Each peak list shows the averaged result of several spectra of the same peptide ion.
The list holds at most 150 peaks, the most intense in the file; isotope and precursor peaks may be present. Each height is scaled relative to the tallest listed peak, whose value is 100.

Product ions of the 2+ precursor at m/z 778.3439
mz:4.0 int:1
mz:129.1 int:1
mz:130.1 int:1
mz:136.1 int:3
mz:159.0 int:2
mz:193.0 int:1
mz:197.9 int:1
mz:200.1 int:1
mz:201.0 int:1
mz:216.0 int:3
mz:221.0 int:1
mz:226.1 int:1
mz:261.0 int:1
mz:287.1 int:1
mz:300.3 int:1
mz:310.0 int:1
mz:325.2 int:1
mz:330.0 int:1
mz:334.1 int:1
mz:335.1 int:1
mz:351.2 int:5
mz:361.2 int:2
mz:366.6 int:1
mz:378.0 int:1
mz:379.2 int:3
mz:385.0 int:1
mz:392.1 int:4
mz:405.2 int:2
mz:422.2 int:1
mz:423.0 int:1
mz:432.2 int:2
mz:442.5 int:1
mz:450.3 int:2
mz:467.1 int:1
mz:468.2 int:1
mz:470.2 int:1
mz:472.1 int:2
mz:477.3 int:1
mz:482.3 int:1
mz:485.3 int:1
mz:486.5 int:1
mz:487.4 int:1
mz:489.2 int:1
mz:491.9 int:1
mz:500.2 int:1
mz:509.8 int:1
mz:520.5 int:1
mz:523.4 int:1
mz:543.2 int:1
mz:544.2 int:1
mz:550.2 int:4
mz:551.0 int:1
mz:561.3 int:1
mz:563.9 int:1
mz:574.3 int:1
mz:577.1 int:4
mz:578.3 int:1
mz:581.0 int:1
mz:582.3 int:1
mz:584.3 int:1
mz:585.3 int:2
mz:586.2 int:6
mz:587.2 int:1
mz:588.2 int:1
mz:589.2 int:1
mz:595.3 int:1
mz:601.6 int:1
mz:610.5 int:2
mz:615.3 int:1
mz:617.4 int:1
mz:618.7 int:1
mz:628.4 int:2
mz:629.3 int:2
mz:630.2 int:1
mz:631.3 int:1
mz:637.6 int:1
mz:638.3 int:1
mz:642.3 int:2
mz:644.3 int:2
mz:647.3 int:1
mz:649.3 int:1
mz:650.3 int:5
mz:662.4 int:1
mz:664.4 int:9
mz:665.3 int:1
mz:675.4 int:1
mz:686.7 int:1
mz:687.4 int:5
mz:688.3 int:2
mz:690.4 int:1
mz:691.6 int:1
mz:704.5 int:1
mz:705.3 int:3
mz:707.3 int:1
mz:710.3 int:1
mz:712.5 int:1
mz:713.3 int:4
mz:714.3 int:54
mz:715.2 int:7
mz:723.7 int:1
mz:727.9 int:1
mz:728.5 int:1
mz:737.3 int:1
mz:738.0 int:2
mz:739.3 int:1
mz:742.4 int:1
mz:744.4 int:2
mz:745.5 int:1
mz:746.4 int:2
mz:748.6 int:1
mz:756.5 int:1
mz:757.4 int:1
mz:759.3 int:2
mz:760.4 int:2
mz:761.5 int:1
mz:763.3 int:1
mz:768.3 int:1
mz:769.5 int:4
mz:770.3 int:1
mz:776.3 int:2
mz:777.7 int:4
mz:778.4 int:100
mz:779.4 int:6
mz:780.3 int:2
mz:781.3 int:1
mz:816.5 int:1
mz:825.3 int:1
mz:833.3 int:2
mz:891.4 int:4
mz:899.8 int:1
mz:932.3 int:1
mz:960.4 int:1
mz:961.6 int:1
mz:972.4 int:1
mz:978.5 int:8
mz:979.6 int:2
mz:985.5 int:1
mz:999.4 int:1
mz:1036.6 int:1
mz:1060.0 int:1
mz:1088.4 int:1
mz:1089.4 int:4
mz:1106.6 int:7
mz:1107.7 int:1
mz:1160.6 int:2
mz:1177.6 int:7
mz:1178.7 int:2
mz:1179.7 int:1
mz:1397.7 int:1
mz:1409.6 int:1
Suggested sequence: TGGYAQSDAQGQMNK
Reliability: confident
PTMs: none
Monoisotopic mass: 1554.6733 Da
Matched intensity: 22%
Cleavages seen: 10 of 14
From protein: Outer membrane protein X (ompX, P0A917)
Protein positions: 29-43
Protein's organism: Escherichia coli
Annotated peaks:
  136.1 immonium Y
  159.0 b2
  216.0 b3
  351.2 a4
  361.2 b4-H2O
  379.2 b4
  392.1 y3
  432.2 b5-H2O
  450.3 b5
  550.2 a6
  577.1 y5
  687.4 y6-H2O
  688.3 y6-H2O M+1
  705.3 y6
  759.3 y7-NH3
  769.5 precursor-H2O++
  776.3 y7
  833.3 b9-H2O
  891.4 y8
  978.5 y9
  1089.4 y10-NH3
  1106.6 y10
  1107.7 y10 M+1
  1160.6 y11-NH3
  1177.6 y11
  1178.7 y11 M+1

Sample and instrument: The sample derives from Escherichia coli. The spectra were recorded with HCD fragmentation. Low-resolution MS/MS; allow 0.5 m/z on fragment masses.